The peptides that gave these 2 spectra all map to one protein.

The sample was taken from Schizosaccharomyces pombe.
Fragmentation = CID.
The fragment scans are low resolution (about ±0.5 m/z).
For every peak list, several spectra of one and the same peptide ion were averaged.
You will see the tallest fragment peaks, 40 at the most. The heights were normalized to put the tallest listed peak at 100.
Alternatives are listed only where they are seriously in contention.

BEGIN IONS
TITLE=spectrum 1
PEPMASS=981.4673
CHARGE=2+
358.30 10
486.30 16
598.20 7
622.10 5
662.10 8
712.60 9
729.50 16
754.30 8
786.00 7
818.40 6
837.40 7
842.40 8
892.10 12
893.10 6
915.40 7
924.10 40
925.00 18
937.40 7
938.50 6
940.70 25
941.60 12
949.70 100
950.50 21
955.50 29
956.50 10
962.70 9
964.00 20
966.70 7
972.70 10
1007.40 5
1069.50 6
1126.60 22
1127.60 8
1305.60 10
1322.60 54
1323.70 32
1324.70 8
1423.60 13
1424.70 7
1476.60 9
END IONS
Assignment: DYLM(ox)TPVGNPEGADKPNK
Confidence: 99%
Not ruled out: none found
Peak labels:
y3	358.30
y4	486.30
b5-H2O	622.10
y13++	662.10
y14++	712.60
y7	729.50
y15++	786.00
b7-H2O	818.40
y16++ or b16-H2O++	842.40
y17++	924.10
y9-H2O	937.40
y9	955.50
y9 isotope	956.50
precursor-H2O++	972.70
b9	1007.40
y10	1069.50
y11	1126.60
y11 isotope	1127.60
y13-NH3	1305.60
y13	1322.60
y13 isotope	1323.70
y14	1423.60
y14 isotope	1424.70
b14	1476.60

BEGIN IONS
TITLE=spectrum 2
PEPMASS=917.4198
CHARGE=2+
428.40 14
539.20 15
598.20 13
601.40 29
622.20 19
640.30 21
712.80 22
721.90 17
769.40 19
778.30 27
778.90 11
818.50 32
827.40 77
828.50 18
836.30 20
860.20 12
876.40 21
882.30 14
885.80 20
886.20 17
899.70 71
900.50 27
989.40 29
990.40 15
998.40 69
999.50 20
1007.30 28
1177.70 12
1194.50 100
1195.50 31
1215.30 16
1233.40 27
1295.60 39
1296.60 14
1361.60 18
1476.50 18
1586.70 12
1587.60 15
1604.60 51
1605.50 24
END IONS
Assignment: DYLM(ox)TPVGNPEGADKPN
Confidence: 99%
Not ruled out: none found
Peak labels:
b4	539.20
y12++	598.20
y6	601.40
b5-H2O	622.20
b5	640.30
y14-H2O++	712.80
y14++	721.90
y15-H2O++	769.40
y15++	778.30
b7-H2O	818.50
y8	827.40
y8 isotope	828.50
b7	836.30
y16++	860.20
b9-H2O	989.40
y10	998.40
y10 isotope	999.50
b9	1007.30
y12	1194.50
y12 isotope	1195.50
b11	1233.40
y13	1295.60
y13 isotope	1296.60
b13	1361.60
b14	1476.50
b15-H2O	1586.70
b15-NH3	1587.60
b15	1604.60
b15 isotope	1605.50

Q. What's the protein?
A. Fructose-bisphosphate aldolase (fba1, P36580).

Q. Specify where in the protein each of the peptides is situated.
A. DYLMTPVGNPEGADKPN (308-324), DYLMTPVGNPEGADKPNK (308-325).

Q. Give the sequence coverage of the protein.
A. The peptides cover 18 of the 358 residues, i.e. 5%.